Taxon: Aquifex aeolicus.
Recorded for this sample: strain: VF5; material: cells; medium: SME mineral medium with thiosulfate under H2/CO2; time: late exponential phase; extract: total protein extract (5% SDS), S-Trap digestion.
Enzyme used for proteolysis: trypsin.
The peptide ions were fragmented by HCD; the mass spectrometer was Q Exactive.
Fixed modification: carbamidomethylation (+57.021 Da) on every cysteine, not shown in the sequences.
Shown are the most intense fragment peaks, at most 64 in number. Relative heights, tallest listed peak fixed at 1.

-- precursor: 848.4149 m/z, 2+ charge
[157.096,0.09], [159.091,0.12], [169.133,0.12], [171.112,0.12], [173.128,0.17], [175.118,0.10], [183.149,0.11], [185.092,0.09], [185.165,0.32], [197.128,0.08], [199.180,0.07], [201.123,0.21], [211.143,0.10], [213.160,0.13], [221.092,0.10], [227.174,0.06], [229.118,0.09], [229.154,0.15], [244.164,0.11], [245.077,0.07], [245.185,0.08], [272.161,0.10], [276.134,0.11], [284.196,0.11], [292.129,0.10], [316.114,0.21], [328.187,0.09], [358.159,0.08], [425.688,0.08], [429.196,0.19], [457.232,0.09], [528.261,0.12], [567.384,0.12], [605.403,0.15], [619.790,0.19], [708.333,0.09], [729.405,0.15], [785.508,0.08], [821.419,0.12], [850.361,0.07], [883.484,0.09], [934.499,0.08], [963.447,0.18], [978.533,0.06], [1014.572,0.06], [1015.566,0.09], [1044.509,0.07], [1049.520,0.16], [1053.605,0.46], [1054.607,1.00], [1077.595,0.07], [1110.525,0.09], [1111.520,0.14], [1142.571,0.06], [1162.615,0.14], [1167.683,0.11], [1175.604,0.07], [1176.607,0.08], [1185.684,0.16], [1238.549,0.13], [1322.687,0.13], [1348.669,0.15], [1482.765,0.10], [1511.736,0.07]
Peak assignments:
y1: 175.118
y6: 708.333
y7: 821.419
y8: 934.499
y9: 1049.520
y10: 1162.615
y12: 1348.669
y13: 1511.736
b2: 185.092
a2: 157.096
Possible identities:
1. SPYGEIDILAEFEGR (fairly confident, 90%)
Modified residues: none; Chemical formula: C76H114N18O26; Monoisotopic mass: 1694.8152 Da; Cleavages seen: 8 of 14; Organism: Aquifex aeolicus; Neutral mass: 1694.815 Da